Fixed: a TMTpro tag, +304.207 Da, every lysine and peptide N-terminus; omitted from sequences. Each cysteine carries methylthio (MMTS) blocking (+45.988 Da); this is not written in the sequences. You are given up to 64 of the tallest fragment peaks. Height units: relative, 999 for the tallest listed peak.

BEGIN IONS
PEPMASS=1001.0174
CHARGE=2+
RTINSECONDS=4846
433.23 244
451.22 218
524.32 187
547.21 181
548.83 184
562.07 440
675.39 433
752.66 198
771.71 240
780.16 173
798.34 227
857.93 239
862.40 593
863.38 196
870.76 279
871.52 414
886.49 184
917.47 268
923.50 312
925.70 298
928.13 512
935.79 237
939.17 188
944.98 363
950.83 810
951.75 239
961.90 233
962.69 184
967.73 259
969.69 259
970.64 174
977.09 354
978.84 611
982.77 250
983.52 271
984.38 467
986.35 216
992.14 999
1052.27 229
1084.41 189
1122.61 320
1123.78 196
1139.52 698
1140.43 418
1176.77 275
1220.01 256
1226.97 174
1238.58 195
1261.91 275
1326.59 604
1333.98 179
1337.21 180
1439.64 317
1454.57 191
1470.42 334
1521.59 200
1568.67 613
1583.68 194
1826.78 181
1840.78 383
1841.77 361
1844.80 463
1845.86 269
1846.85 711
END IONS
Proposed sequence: QEITFTDVSEQLMR
Conf.: very high
Calculated mass: 2000.0209 Da; Share of listed intensity explained: 30%; Protein match: Zinc finger protein 148 (ZNF148, Q9UQR1); Residues: 116-129; Measured neutral mass: 2000.020 Da
Ions assigned: 433.23 b1, 547.21 y4, 675.39 b3, 862.40 y7, 863.38 y7 iso1, 923.50 b5, 992.14 precursor-H2O++, 1139.52 b7, 1140.43 b7 iso1, 1238.58 b8, 1326.59 y11, 1439.64 y12, 1454.57 b10, 1568.67 y13, 1826.78 b13

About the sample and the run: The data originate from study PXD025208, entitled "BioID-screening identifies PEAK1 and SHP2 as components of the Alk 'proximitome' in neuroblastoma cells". The sample was obtained from Homo sapiens. Sample conditions: strain: neuroblastoma cell line expressing inducible ALK-BirA*; material: cells; extract: streptavidin pull-down of biotinylated proteins. Digestion: trypsin. The instrument was Orbitrap Fusion Lumos, and the fragmentation method was CID. Fragments were measured at unit resolution, so match them within 0.5 m/z.